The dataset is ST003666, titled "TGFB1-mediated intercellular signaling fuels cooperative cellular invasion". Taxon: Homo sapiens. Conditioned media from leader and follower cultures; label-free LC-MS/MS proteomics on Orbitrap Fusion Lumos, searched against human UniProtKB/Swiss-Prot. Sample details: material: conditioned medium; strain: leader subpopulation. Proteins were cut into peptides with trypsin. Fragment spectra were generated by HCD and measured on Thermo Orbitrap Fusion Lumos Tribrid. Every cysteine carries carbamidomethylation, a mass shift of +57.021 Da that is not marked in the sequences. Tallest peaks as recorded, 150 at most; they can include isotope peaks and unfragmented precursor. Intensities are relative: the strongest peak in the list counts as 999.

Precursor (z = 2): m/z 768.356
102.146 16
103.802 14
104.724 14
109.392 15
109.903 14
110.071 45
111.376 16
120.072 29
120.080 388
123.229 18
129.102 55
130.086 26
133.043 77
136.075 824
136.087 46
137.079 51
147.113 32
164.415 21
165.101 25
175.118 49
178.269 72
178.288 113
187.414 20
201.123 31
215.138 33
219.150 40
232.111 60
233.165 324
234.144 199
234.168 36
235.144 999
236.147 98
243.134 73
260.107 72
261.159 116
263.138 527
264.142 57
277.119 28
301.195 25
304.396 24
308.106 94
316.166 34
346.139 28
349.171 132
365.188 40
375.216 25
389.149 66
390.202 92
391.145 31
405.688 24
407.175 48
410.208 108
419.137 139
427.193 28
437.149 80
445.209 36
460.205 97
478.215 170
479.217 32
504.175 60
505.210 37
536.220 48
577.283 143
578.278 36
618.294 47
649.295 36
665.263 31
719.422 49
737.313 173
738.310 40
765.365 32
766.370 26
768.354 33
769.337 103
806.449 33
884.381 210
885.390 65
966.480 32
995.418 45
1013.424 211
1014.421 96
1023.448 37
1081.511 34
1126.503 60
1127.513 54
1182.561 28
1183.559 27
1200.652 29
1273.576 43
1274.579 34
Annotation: {"147.113": "y1", "234.144": "y2", "349.171": "y3", "478.215": "y4", "577.283": "y5", "737.313": "y6", "884.381": "y7", "1013.424": "y8", "1126.503": "y9", "1273.576": "y10", "263.138": "b2", "410.208": "b3", "129.102": "y1-H2O", "130.086": "y1-NH3", "460.205": "y4-H2O", "995.418": "y8-H2O", "235.144": "a2", "768.354": "p 2+", "215.138": "int(IE-CO)", "232.111": "int(CV-CO)", "233.165": "int(FI-CO)", "243.134": "int(IE)", "260.107": "int(CV)", "261.159": "int(FI)", "277.119": "int(EF)", "308.106": "int(FC)", "389.149": "int(CVE)", "390.202": "int(FIE)", "407.175": "int(FCV)", "419.137": "int(EFC-H2O)", "437.149": "int(EFC)", "504.175": "int(CVED)", "536.220": "int(EFCV)", "120.080": "imm(F)", "133.043": "imm(C(cam))", "136.075": "imm(Y)", "137.079": "imm(Y) isotope", "234.168": "int(FI-CO) isotope", "236.147": "a2 isotope", "264.142": "b2 isotope", "479.217": "y4 isotope", "738.310": "y6 isotope", "885.390": "y7 isotope", "1014.421": "y8 isotope", "1127.513": "y9 isotope", "1274.579": "y10 isotope"}
Assignment: YVFIEFCVEDSK
Confidence: 0.99
Source protein: Prostaglandin E synthase 3 (PTGES3, Q15185)
Protein positions: 14-25
Measured neutral mass: 1534.697 Da
Order not shown by the fragments: Y1-V2